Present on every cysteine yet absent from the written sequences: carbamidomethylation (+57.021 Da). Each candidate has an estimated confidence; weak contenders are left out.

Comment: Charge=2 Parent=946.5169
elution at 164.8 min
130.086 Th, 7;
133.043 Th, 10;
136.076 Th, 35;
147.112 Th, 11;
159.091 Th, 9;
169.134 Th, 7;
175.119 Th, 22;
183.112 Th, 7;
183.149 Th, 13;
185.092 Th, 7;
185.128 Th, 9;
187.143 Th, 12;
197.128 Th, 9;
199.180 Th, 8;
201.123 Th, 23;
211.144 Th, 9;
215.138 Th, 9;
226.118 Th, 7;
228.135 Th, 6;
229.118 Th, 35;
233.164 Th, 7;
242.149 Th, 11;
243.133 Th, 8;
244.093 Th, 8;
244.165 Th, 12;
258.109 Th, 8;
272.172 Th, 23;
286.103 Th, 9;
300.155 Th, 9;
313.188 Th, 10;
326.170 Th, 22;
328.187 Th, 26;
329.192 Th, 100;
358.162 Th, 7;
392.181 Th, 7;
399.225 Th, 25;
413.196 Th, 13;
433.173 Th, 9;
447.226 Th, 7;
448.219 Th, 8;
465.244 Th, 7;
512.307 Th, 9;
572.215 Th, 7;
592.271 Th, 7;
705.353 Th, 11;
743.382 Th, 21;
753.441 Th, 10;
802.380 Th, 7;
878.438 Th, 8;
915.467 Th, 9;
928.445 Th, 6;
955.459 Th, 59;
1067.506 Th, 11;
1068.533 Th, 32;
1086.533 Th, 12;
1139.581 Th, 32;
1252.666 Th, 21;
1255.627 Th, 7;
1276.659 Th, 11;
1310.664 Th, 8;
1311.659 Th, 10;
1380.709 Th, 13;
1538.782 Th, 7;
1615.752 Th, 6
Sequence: DLVALQLALPDWLDPGR, high, 99%
Mods: none
Source protein: RAS guanyl-releasing protein 2 (Rasgrp2, Q9QUG9)
Observed mass: 1891.019 Da
Fragment annotation:
329.192	y(3)
955.459	y(8)
229.118	b(2)
1139.581	y(10)
328.187	b(3)
399.225	b(4)
201.123	a(2)
175.119	y(1)
326.170	int LPD
1252.666	y(11)
743.382	y(6)
183.149	int LP-CO
242.149	int LQ
313.188	int ALQ
211.144	int LP
185.128	int AL
159.091	imm W
512.307	b(5)

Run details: Sampled organism(s): Mus musculus. Sample conditions: material: whole brain; genotype: wild type (Grb2 fl/fl control). Digestion of the proteins employed trypsin. Recorded with HCD fragmentation (instrument: Q Exactive Plus).